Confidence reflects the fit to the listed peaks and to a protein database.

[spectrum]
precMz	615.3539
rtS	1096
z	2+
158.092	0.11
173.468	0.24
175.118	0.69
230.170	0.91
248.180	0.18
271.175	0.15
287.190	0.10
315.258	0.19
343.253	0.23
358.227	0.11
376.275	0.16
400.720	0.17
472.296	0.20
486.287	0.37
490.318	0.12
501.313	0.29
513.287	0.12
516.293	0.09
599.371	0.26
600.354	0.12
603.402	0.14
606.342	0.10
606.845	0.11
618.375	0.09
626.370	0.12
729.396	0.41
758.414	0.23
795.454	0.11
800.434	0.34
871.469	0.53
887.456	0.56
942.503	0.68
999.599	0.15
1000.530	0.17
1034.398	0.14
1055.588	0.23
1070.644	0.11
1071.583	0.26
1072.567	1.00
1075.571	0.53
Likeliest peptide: (tmt)-LEQEAAAIR (confidence 0.75); or (tmt)-IEQEAAALR (confidence 0.25)
Fragment matches (top candidate): tag ion (230.170), y1 (175.118), b7 (942.503), y8 (887.456), b6 (871.469), b4 (729.396), b5 (800.434), y5 (501.313), y7 (758.414), b8 (1055.588), b1 (343.253), b2 (472.296), a1 (315.258), y2-NH3 (271.175), b3 (600.354), y1-NH3 (158.092), p-NH3^2+ (606.845)

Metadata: organism=Thermochaetoides thermophila. The sample: strain: CGMCC 3.17990; material: mycelium; medium: CCM medium; time: 3 days growth; temperature: 30, 50 and 55 °C mixed in one TMT set; fraction: 8. Proteolytic enzyme: trypsin. Note that the data were acquired on Q Exactive Plus with HCD fragmentation.